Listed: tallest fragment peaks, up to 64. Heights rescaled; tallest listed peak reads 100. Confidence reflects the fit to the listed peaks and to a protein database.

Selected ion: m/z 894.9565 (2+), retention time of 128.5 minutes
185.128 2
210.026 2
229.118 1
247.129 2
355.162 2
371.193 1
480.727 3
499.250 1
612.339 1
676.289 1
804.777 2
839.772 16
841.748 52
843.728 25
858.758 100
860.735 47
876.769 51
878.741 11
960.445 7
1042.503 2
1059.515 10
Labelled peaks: b2 = 185.128; y2-H2O = 229.118; y2 = 247.129; b6 = 499.250; b7 = 612.339; b10 = 960.445; b11 = 1059.515
Call: ALAGADLSNM(+15.99)VVEVGVDL 90%
Modifications: oxidation on M10
Precursor error: +0.5 ppm
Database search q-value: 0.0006
Species: Chlamydomonas reinhardtii
Order taken from the database: A1-L2, A3-D6, S8-M10, V12-V16, D17-L18

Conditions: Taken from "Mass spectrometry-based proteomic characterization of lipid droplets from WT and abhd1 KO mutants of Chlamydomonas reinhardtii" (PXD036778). Source organism: Chlamydomonas reinhardtii. Sample conditions: material: isolated lipid droplets; treatment: nitrogen starvation; genotype: abhd1-2 knockout. Cleaved with trypsin. The mass spectrometer was Q Exactive HF.